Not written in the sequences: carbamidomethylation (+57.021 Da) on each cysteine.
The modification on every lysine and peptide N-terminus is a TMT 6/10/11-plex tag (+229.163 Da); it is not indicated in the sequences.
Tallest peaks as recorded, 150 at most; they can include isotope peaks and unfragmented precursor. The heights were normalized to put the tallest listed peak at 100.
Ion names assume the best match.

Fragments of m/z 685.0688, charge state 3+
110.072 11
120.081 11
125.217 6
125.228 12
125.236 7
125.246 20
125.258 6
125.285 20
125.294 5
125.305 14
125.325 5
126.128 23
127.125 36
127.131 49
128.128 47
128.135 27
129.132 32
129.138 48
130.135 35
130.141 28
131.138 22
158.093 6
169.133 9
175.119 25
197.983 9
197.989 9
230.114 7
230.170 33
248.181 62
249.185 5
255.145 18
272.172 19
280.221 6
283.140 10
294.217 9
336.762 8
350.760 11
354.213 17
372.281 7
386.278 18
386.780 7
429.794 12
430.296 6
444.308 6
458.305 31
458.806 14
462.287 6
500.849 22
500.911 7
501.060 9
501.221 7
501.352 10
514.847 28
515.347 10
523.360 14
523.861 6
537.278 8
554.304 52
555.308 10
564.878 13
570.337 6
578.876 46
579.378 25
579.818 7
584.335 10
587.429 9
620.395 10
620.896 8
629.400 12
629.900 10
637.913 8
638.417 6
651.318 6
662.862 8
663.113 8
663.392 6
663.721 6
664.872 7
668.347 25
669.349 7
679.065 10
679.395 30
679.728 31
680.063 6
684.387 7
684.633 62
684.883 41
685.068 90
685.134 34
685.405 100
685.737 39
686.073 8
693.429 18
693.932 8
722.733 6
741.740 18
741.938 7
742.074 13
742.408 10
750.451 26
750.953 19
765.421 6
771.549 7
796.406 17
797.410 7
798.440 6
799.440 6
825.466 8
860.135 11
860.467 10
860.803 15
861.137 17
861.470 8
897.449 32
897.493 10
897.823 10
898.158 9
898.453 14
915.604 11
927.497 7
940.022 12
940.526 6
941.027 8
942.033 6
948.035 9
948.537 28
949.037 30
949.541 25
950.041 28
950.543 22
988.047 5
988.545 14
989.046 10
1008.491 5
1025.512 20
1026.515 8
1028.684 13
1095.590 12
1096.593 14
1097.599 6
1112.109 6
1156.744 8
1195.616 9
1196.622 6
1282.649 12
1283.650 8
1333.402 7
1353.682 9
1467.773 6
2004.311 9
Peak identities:
  126.13 reporter ion
  127.13 reporter ion
  127.13 reporter ion
  128.13 reporter ion
  128.14 reporter ion
  129.13 reporter ion
  129.14 reporter ion
  130.14 reporter ion
  130.14 reporter ion
  131.14 reporter ion
  158.09 y1-NH3
  175.12 y1
  230.11 int. QT
  230.17 intact tag
  255.15 y2-NH3
  272.17 y2
  283.14 int. PGQ
  294.22 b1²⁺
  350.76 b2²⁺
  386.28 b3²⁺
  386.78 b3²⁺+i
  429.79 b4²⁺
  430.30 b4²⁺+i
  458.31 b5²⁺
  458.81 b5²⁺+i
  514.85 b6²⁺
  515.35 b6²⁺+i
  537.28 y5-NH3
  554.30 y5
  555.31 y5+i
  578.88 b7²⁺
  579.38 b7²⁺+i
  587.43 b1
  620.40 b8-H2O²⁺
  620.90 b8-H2O²⁺+i
  629.40 b8²⁺
  629.90 b8²⁺+i
  651.32 y6-NH3
  668.35 y6
  669.35 y6+i
  679.07 parent-H2O³⁺
  679.40 parent-NH3³⁺
  679.73 parent-NH3³⁺+i
  680.06 parent-NH3³⁺+2i
  685.07 parent³⁺
  685.41 parent³⁺+i
  685.74 parent³⁺+2i
  686.07 parent³⁺+3i
  693.43 b9²⁺
  693.93 b9²⁺+i
  741.94 b10-NH3²⁺
  750.45 b10²⁺
  750.95 b10²⁺+i
  771.55 b3
  796.41 y7
  797.41 y7+i
  897.45 y8
  915.60 b5
  1008.49 y9-NH3
  1025.51 y9
  1026.52 y9+i
  1028.68 b6
  1156.74 b7
  1195.62 y11
  1196.62 y11+i
  1282.65 y12
  1283.65 y12+i
  1353.68 y13
Call: KLASGLQTQNPGQPR
Confidence in the match: high
Mods: only the fixed ones | Theoretical neutral mass: 2052.1846 Da | Explained intensity: 58% | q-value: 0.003 | Source protein: Signal recognition particle subunit SRP72 (srp72, A0A8C5CLN2) | Position in protein: 322-336 | Protein's organism: Gadus morhua | Stretches of unproven order: P11-Q13

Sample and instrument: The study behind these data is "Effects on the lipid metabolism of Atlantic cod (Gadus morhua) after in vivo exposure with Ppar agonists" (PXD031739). The analysed material came from Gadus morhua. Sample details: material: liver. Peptides were generated by digestion with trypsin. How were the spectra acquired? On Q Exactive, using HCD.